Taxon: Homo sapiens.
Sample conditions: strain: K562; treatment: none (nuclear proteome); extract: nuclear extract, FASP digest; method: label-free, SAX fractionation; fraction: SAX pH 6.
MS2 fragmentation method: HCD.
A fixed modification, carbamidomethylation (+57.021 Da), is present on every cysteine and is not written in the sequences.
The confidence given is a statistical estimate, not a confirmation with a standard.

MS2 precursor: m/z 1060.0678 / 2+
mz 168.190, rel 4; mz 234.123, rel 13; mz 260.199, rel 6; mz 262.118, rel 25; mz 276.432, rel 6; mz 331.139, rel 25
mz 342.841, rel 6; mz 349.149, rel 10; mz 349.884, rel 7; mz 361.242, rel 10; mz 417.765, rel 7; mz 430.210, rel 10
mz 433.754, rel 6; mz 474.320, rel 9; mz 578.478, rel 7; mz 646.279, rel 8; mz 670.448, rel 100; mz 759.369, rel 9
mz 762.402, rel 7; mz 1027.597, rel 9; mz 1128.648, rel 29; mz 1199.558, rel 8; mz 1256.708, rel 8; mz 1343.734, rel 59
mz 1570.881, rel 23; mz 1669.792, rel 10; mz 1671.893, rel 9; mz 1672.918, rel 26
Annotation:
mz,ion
234.12,a2
260.20,y2
262.12,b2
331.14,b3-H2O
349.15,b3
361.24,y3
430.21,b4-H2O
474.32,y4
646.28,b6-NH3
670.45,y6
759.37,b7-NH3
1027.60,y9
1128.65,y10
1256.71,y11
1343.73,y12
1570.88,y14
1671.89,y15
Top hit: NFSVTNLSQTDEIPVLTLK
Confidence: 0.99
PTMs: none; Formula: C94H155N23O32; Precursor neutral mass: 2118.121 Da; Order not fixed by the main ion series: N1-F2, N6-L7, D11-I13, P14-V15, L18-K19